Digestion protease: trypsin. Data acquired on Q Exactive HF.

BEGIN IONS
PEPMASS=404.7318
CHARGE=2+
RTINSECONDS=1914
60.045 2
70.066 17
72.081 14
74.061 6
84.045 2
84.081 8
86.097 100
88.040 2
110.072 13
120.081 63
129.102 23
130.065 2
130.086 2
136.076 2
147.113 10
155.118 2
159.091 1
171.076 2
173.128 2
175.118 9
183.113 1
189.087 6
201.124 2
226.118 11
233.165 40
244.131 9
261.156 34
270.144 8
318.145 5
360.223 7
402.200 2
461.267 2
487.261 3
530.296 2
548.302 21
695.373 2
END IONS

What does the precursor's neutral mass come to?
807.449 Da, the result of (m/z minus 1.00728) times 2.

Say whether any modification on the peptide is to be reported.
No reportable modification.

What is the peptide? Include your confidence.
LFSTVNK
How sure: very strong

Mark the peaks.
147.113 [y1], 360.223 [y3], 461.267 [y4], 695.373 [y6], 261.156 [b2], 548.302 [b5], 129.102 [y1-H2O], 130.086 [y1-NH3], 244.131 [y2-NH3], 530.296 [b5-H2O], 233.165 [a2], 171.076 [int ST-H2O], 173.128 [int TV-CO], 183.113 [int TV-H2O], 189.087 [int ST], 201.124 [int TV], 60.045 [S immonium], 72.081 [V immonium], 74.061 [T immonium], 84.081 [K-NH3 immonium], 86.097 [L/I immonium], 120.081 [F immonium]

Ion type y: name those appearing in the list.
y1, y3, y4 and y6.

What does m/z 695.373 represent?
What appears at m/z 695.373 is y6, namely the last 6 residues (FSTVNK), charge 1+.

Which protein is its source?
Uncharacterized protein (DPMN_061560, A0A9D4C832), residues 112 to 118 (not unique: other genes encoding it, 1).